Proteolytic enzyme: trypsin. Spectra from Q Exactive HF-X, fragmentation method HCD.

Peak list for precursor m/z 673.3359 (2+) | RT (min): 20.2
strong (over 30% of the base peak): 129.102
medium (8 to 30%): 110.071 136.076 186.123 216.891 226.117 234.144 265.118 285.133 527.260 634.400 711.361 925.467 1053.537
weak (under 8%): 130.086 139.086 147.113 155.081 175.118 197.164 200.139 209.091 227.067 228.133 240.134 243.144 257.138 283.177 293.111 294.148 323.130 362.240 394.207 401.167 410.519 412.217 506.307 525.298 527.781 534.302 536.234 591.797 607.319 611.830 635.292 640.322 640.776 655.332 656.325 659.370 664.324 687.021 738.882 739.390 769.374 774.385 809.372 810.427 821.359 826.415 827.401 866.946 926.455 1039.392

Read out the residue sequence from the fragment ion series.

From precursor m/z 673.3359 and charge 2+, the neutral mass comes to 1344.657 Da.

The y ladder begins at 19.018 (water plus a proton) and is read from the C-terminus:
y1 147.113: +128.095 = K
y2 234.144: +87.031 = S
y3 362.240: +128.096 = K
y4 525.298: +163.058 = Y
y5 640.322: +115.024 = D
y6 711.361: +71.039 = A
y7 810.427: +99.066 = V
y8 925.467: +115.040 = D
Subtracting the last y ion from MH+: 420.20 = a gap that this step does not resolve

b ions: N-terminus first, starting mass one proton (1.007):
b2 293.111: +292.104 = possibly E + Y (order not shown)
b4 536.234: +243.123 = possibly D + K, or R + S (order not shown)
b5 635.292: +99.058 = V
b(n) 821.359: +186.067 = possibly W, or A + D, or E + G (order not shown)

b 293.111 plus y 925.467 differs from the neutral mass plus two protons by 128.09 = K

These steps get as far as [gap 292.104]KDVADYKSK, leaving the gaps open.

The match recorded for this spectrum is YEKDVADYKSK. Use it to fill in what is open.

- YE: calculated 292.106, observed 292.104
Peptide mass: 1344.656 Da (calculated).

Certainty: 99%
Ions assigned: y1-H2O = 129.102 | a2 = 265.118 | immonium Y = 136.076 | y8 = 925.467 | y2 = 234.144 | y6 = 711.361 | y9 = 1053.537 | y4 = 525.298 | y1 = 147.113 | y7 = 810.427 | b4 = 536.234 | y5 = 640.322 | parent-H2O(2+) = 664.324 | b7 = 821.359 | y10(2+) = 591.797 | b2 = 293.111 | y1-NH3 = 130.086 | b5 = 635.292 | y3 = 362.240